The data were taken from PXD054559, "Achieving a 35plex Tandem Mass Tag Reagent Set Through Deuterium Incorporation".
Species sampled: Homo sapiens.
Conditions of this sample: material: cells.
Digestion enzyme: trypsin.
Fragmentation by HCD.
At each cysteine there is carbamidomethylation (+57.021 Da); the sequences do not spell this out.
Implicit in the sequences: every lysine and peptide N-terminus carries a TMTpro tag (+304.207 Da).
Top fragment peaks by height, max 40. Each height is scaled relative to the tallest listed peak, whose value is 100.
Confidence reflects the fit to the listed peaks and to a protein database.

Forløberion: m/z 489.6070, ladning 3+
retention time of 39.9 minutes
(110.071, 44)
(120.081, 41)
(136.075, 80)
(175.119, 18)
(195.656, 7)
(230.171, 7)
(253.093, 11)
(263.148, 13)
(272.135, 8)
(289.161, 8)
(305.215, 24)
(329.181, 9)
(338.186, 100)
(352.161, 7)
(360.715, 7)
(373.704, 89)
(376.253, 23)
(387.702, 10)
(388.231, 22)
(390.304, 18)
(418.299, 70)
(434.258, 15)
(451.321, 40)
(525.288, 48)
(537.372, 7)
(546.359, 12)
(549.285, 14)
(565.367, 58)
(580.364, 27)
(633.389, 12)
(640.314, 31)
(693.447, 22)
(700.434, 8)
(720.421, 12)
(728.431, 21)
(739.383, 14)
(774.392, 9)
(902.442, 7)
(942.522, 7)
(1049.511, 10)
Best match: IFYVDHVNR
P(correct): 99%
Molecular formula: C62[13C]7H104N16[15N]2O17; Calculated mass: 1465.8002 Da; Bonds covered: 8 of 8; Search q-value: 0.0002; Taxon: Homo sapiens; Measured neutral mass: 1465.799 Da; Residues whose order the peaks leave open: none
Ion assignments: y1 175.119; y2 289.161; y3 388.231; y4 525.288; y4++ 263.148; y5 640.314; y6 739.383; y7 902.442; y8 1049.511; b1 418.299; b2 565.367; b3 728.431; b5 942.522; y2-NH3 272.135; a1 390.304; a2 537.372; a3 700.434; DH internal 253.093; VDH internal 352.161; Imm-H 110.071; Imm-F 120.081; Imm-Y 136.075; whole tag 305.215